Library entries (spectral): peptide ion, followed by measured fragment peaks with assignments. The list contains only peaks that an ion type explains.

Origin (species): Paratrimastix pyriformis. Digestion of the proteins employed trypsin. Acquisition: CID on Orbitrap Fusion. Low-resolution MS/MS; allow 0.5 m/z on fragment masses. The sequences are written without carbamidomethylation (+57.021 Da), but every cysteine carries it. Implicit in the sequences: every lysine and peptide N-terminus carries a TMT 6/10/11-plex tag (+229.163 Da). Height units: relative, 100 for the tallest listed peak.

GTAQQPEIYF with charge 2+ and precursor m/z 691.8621
picco 312.21 int. 3.0 [y2-NH3]
picco 329.23 int. 41.1 [y2]
picco 442.23 int. 3.3 [y3]
picco 459.27 int. 2.3 [b3]
picco 587.26 int. 6.7 [b4]
picco 668.29 int. 41.3 [y5]
picco 669.44 int. 3.4 [y5+i]
picco 682.88 int. 7.9 [parent-H2O^2]
picco 715.35 int. 62.3 [b5]
picco 796.31 int. 4.7 [y6]
picco 941.51 int. 14.7 [b7]
picco 1054.69 int. 100.0 [b8]
Reliability: very high